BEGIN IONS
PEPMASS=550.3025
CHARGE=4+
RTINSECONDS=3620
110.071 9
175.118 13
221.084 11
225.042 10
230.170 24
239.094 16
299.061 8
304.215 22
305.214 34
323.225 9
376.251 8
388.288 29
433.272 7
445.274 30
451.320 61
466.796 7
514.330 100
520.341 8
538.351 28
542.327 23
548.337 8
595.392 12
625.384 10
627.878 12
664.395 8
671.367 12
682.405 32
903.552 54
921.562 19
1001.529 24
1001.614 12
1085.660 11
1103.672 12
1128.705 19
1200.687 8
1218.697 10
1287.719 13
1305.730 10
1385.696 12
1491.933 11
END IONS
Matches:
1. [TMTpro]-AS[Phospho]PEK[TMTpro]DSLGSSK[TMTpro] 0.99
PTMs: a TMTpro tag on the N-terminus, phosphorylation on S2, a TMTpro tag on K5 and a TMTpro tag on K12
Formula: C73[13C]21H160N17[15N]6O33P
Precursor mass error: -0.2 ppm
Matched intensity: 39%
Bonds covered: 5 of 11
Protein: Homeobox protein Hox-A10 (Hoxa10, P31310)
Protein positions: 318-329
Peak annotations: 451.320 y1; 538.351 y2; 625.384 y3; 682.405 y4; 376.251 b1; 520.341 y2-H2O; 664.395 y4-H2O; 445.274 b2-H3PO4; 542.327 b3-H3PO4; 671.367 b4-H3PO4; 1103.672 b5-H3PO4; 1218.697 b6-H3PO4; 1305.730 b7-H3PO4; 1385.696 b7-H2O; 305.214 whole tag

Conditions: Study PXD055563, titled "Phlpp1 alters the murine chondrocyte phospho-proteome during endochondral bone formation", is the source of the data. The sample was taken from Mus musculus. Sample conditions: material: chondrocytes; extract: phosphopeptide enriched (Fe-NTA); fraction: 11. Proteolysis was carried out with trypsin. The mass spectrometer was Orbitrap Fusion Lumos.